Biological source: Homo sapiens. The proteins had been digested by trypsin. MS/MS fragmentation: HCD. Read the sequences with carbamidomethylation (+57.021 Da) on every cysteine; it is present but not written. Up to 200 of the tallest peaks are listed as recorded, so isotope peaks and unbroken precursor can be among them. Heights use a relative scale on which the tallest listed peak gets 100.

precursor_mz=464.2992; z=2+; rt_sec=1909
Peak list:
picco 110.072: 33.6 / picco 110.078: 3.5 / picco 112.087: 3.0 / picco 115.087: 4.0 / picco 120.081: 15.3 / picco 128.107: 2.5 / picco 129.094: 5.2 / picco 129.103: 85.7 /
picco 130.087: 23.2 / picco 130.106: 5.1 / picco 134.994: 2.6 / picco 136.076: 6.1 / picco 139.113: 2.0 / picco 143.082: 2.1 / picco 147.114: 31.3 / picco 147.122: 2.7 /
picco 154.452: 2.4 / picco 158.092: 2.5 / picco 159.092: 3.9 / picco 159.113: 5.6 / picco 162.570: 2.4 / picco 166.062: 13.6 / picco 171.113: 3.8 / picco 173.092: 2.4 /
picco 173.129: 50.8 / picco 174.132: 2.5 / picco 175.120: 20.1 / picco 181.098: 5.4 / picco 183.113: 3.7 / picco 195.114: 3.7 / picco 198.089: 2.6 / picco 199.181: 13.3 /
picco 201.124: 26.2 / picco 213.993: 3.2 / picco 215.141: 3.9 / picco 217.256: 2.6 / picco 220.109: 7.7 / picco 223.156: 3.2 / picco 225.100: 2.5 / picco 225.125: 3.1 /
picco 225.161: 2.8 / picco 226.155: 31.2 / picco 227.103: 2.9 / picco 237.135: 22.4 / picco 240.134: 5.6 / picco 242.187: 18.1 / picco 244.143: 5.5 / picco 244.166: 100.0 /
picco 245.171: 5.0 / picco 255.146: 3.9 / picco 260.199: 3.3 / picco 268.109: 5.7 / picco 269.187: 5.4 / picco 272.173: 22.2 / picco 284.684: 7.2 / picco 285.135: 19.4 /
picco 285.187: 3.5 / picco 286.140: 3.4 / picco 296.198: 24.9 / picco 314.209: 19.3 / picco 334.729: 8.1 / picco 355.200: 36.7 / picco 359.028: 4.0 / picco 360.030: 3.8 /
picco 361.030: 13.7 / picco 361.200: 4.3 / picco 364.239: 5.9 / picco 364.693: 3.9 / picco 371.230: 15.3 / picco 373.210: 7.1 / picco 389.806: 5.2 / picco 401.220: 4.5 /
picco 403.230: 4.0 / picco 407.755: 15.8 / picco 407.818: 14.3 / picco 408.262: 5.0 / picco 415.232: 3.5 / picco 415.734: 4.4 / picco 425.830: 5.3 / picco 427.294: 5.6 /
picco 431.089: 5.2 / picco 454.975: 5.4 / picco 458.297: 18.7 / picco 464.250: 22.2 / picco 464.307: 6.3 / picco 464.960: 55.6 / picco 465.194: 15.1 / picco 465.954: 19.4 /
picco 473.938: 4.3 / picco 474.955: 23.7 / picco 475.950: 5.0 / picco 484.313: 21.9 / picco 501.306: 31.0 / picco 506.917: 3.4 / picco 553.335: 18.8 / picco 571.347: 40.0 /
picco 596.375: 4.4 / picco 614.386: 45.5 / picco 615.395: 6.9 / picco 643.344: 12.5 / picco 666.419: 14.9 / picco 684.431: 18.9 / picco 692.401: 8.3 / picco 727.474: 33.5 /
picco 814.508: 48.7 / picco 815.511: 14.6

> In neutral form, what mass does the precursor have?
The neutral mass is 926.584 Da, from (m/z − 1.00728) × 2.

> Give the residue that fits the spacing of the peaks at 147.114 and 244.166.
The gap is 97.052, which matches proline (P), residue mass 97.053.

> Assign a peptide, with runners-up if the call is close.
ISLLKEPK (99%)

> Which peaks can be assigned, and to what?
y1-H2O 129.103 | y1-NH3 130.087 | y1-H2O+i 130.106 | y1 147.114 | a2 173.129 | a2+i 174.132 | b2-H2O 183.113 | b2 201.124 | y2-H2O 226.155 | internal EP 227.103 | internal LK 242.187 | y2 244.166 | y2+i 245.171 | b3-H2O 296.198 | b3 314.209 | y3-H2O 355.200 | y6^2 364.239 | internal LKE 371.230 | y3 373.210 | y7^2 407.755 | b4 427.294 | internal LLKE 484.313 | y4 501.306 | y5-H2O 596.375 | y5 614.386 | y5+i 615.395 | b6-H2O 666.419 | b6 684.431 | y6 727.474 | y7 814.508 | y7+i 815.511

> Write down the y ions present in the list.
y1, y2, y3, y4, y5, y6 and y7.